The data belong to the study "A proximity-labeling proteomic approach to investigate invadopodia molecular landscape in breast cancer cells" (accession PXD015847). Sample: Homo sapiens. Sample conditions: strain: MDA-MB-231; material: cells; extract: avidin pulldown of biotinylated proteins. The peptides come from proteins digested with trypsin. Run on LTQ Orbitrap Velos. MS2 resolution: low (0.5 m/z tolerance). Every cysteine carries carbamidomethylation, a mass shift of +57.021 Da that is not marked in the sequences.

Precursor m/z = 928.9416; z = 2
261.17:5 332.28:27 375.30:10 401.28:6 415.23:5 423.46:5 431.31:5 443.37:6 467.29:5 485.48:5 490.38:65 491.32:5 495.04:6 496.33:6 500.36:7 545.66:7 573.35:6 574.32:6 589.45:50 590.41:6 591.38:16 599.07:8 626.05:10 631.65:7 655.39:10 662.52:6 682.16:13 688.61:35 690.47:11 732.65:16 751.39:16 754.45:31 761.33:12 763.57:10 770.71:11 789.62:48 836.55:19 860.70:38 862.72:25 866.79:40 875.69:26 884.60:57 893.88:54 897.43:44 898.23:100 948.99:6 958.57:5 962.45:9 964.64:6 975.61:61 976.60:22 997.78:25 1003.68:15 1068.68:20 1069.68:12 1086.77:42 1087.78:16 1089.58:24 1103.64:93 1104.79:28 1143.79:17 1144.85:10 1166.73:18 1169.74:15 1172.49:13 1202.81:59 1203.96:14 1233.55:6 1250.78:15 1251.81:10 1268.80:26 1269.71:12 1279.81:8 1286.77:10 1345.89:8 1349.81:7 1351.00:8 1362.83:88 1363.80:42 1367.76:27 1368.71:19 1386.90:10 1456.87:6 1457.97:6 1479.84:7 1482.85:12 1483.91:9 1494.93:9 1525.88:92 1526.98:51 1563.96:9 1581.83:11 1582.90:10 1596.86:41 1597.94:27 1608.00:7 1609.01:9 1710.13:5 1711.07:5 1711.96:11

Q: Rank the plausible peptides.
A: M(ox)LAYCVQDATVVDVEK 99%

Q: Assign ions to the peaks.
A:
261.17	b2
332.28	b3
375.30	y3
467.29	a4
490.38	y4
491.32	y4 iso1
589.45	y5
590.41	y5 iso1
655.39	b5
682.16	y12^2+
688.61	y6
754.45	b6
763.57	y13^2+
789.62	y7
860.70	y8
958.57	y9-17
975.61	y9
976.60	y9 iso1
1068.68	b9
1069.68	b9 iso1
1103.64	y10
1104.79	y10 iso1
1169.74	b10
1202.81	y11
1203.96	y11 iso1
1268.80	b11
1269.71	b11 iso1
1345.89	y12-17
1349.81	b12-18
1362.83	y12
1363.80	y12 iso1
1367.76	b12
1368.71	b12 iso1
1482.85	b13
1483.91	b13 iso1
1525.88	y13
1526.98	y13 iso1
1581.83	b14
1582.90	b14 iso1
1596.86	y14
1597.94	y14 iso1

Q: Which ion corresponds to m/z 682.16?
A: The ion at m/z 682.16 is y12^2+, corresponding to the last 12 residues (CVQDATVVDVEK), charge 2+.